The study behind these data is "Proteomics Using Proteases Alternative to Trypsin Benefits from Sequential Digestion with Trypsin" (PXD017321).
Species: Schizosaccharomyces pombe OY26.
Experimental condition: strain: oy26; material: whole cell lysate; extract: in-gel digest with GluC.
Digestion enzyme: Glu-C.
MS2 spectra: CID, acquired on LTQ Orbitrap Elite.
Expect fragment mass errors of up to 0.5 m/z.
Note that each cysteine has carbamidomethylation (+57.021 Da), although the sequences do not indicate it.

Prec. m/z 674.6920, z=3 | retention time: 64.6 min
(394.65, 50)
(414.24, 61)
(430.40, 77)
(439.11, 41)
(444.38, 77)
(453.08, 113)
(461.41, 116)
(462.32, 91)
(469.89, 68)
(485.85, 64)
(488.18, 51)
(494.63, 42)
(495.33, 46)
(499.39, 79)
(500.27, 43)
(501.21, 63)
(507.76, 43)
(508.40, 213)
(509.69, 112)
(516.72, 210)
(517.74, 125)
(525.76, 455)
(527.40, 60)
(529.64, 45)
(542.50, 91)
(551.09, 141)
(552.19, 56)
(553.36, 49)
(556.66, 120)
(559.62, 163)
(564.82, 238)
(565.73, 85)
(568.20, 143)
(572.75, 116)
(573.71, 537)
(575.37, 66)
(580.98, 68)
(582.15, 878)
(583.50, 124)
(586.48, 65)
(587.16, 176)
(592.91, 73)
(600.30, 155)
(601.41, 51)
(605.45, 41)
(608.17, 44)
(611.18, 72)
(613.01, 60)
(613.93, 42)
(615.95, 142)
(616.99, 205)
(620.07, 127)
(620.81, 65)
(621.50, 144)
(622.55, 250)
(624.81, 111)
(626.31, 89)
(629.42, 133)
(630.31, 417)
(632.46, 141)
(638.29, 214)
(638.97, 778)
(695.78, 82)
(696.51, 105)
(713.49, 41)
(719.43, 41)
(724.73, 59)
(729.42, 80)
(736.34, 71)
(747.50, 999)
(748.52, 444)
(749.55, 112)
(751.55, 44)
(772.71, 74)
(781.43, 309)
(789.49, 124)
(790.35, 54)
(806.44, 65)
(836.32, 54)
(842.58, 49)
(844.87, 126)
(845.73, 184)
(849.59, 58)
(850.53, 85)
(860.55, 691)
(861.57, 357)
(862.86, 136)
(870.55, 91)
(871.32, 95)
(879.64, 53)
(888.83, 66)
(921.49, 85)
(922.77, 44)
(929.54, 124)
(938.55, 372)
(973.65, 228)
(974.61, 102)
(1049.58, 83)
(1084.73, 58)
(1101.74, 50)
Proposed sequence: GLKHDANNAQLLN(+0.98)GLKSVE, 99%
Modified residues: deamidation on N13; Error: +0.0 ppm; Intensity explained: 39%; Bond coverage: 9 of 18; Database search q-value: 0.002; Protein match: Heat shock protein sti1 homolog (sti1, Q9USI5); Location: 96-114; Measured neutral mass: 2021.054 Da; Residues whose order the peaks leave open: G1-K3, H4-A6, L15-E19
Ions assigned:
y7 747.50
b11^2+ 582.15
y8 860.55
b10^2+ 525.76
y7 iso1 748.52
y8 iso1 861.57
b6 622.55
y9 973.65
b12^2+ 638.29
y11^2+ 587.16
y6 632.46
y16^2+ 862.86
b9^2+ 461.41
y9 iso1 974.61
b9 921.49
b8 850.53
b10 1049.58
y7-18 729.42
y5 575.37
y10 1101.74
y8-18 842.58
b7-17 719.43